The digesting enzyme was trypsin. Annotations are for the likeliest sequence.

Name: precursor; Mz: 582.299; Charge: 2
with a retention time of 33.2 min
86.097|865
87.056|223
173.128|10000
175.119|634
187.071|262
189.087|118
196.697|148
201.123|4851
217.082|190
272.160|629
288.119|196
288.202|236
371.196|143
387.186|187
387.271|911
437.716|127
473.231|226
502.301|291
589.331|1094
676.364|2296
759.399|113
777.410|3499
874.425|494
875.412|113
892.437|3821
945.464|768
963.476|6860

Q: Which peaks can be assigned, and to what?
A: y1 = 175.119, y2 = 288.202, y3 = 387.271, y4 = 502.301, y5 = 589.331, y6 = 676.364, y7 = 777.410, y8 = 892.437, y9 = 963.476, b2 = 201.123, b3 = 272.160, b4 = 387.186, y7-H2O = 759.399, y8-H2O = 874.425, y8-NH3 = 875.412, y8-H2O^2+ = 437.716, y9-H2O = 945.464, y9-H2O^2+ = 473.231, a2 = 173.128, internal-AD = 187.071, internal-TS = 189.087, internal-DT = 217.082, internal-ADT = 288.119, imm(L/I) = 86.097

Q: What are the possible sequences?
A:
1. SLADTSSDVLR | firm

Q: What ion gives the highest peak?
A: The peak at m/z 173.128 comes from a2, that is, the first 2 residues (SL), charge 1+, minus CO.

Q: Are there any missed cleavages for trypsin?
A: Zero.

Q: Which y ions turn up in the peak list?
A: y1, y2, y3, y4, y5, y6, y7, y8 and y9.